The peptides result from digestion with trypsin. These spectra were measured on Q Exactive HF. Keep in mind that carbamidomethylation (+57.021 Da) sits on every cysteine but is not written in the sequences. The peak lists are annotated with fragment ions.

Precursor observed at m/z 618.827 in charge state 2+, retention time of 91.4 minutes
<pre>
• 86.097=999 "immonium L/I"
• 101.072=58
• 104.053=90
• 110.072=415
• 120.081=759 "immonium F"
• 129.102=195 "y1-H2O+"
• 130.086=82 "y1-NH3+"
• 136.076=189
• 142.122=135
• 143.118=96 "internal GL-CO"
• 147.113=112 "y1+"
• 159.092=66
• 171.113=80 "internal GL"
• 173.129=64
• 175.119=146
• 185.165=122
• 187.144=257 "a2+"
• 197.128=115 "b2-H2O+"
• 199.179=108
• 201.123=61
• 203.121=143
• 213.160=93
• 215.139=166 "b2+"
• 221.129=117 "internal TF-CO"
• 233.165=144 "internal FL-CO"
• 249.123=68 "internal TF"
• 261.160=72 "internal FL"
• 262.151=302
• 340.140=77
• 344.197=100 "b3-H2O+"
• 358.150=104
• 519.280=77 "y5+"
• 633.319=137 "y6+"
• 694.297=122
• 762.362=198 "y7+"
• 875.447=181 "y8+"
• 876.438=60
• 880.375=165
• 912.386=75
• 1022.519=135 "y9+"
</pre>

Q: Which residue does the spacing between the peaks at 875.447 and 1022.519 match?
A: A difference of 147.072 is observed; it matches phenylalanine (F), residue mass 147.068.

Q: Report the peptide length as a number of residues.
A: 11 amino acid residues.

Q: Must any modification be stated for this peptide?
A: No modification to report.

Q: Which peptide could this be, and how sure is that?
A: LTFLENSGLDK
Reliability: almost certain, 99%

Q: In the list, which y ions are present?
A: y1, y5, y6, y7, y8 and y9.

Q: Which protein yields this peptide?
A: ascorbate ferrireductase (transmembrane) (LOC100306179, A0A0R0EBS2), residues 179 to 189 (shared; other genes: 2).